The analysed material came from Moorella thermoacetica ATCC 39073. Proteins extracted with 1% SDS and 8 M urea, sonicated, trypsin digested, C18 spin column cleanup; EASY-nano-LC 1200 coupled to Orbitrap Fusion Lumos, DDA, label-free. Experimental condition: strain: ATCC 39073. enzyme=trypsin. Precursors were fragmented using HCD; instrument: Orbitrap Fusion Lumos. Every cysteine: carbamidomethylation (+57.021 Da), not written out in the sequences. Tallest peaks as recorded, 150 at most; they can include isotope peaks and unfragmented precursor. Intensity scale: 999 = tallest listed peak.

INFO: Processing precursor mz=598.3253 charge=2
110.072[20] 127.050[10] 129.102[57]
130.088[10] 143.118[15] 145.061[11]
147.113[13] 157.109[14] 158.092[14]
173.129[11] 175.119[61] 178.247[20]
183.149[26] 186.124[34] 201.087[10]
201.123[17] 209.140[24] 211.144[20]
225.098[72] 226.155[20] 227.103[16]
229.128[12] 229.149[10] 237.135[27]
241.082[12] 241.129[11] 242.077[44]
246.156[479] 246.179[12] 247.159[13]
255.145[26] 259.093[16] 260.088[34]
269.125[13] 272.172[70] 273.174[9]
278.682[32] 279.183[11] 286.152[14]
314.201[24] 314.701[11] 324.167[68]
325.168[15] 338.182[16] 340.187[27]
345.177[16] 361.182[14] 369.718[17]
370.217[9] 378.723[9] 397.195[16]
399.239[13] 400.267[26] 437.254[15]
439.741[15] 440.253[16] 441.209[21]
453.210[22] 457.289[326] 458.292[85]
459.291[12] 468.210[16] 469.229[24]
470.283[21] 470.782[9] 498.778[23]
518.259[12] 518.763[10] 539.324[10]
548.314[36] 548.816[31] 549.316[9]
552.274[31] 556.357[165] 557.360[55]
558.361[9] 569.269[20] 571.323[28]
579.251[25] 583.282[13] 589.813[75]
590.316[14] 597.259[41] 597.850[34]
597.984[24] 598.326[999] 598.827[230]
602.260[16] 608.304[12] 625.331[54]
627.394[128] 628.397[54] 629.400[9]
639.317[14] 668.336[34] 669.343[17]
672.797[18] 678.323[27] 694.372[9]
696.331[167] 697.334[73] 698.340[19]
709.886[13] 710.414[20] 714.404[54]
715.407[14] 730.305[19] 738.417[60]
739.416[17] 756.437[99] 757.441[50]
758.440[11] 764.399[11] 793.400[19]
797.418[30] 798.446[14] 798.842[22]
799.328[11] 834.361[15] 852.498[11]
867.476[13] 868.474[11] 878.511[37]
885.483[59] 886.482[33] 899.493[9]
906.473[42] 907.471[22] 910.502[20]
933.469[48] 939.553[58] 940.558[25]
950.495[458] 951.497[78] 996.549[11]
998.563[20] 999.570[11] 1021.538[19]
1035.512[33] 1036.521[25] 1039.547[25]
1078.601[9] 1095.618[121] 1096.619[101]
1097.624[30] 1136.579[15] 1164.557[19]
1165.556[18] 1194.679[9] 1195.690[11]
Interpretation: RELPELPDAR [99%]
Mods: none
Elemental formula: C51H86N16O17
Precursor mass error: +0.3 ppm
Cleavages seen: 8 of 9
Neutral mass: 1194.636 Da
Residues the ladder does not order: P4-E5
Peak labels: 175.119 y1 +R, 246.156 y2 +A, 361.182 y3 +D, 571.323 y5 +LP, 797.418 y7 +PE, 910.502 y8 +L, 1039.547 y9 +E, 286.152 b2 +RE, 399.239 b3 +L, 625.331 b5 +PE, 738.417 b6 +L, 369.718 b6++, 950.495 b8 +PD, 1021.538 b9 +A, 157.109 y1-H2O, 158.092 y1-NH3, 229.128 y2-NH3, 441.209 y4-NH3, 269.125 b2-NH3, 608.304 b5-NH3, 933.469 b8-NH3, 589.813 precursor-NH3++, 598.326 precursor++, 340.187 internal-ELP, 469.229 internal-ELPE, 247.159 y2 13C, 370.217 b6++ 13C, 590.316 precursor-NH3++ 13C, 598.827 precursor++ 13C, 739.416 b6 13C, 951.497 b8 13C
Another precursor seems to contribute: GSDISHVPLEEAVGKPR, 3+, precursor 597.65. Ions: 145.061 b2, 260.088 b3, 272.172 y2, 400.267 y3, 457.289 y4, 556.357 y5, 627.394 y6, 696.331 b7, 756.437 y7, 885.483 y8, 906.473 b9, 998.563 y9, 1035.512 b10, 1095.618 y10, 1164.557 b11